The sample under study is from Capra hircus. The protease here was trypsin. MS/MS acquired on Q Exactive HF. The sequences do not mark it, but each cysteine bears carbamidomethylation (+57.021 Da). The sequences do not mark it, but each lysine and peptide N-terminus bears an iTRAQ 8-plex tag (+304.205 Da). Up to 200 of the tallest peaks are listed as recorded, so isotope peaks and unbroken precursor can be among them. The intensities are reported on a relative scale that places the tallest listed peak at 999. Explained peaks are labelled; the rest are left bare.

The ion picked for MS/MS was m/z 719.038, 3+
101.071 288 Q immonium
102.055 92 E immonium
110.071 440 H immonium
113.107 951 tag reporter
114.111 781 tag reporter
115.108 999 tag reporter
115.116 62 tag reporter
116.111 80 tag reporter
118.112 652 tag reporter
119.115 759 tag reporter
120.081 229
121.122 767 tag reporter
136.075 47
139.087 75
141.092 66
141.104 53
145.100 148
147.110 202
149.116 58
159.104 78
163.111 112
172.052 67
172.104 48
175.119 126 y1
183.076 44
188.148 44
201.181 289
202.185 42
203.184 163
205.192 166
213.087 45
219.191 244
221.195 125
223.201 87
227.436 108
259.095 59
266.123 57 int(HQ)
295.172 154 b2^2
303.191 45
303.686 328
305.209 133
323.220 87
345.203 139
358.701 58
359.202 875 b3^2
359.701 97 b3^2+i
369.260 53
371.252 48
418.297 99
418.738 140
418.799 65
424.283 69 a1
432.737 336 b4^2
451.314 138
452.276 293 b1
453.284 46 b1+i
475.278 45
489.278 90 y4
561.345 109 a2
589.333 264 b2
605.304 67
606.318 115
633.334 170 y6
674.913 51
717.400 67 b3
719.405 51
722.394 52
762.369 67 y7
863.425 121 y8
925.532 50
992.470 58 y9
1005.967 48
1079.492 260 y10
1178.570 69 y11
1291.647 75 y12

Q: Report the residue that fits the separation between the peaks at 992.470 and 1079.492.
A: With a residue mass of 87.032, serine (S) matches the gap of 87.022.

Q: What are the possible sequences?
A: FHQFLVSETESGNISR
Est. probability: 0.99
Lower-ranked matches: nothing close

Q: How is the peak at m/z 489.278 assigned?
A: The ion y4 gives the peak at m/z 489.278; it corresponds to the last 4 residues (NISR), charge 1+.

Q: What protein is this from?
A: tRNA (cytosine(34)-C(5))-methyltransferase (NSUN2, A0A452F9M0), residues 207 to 222 (shared; other genes: 5).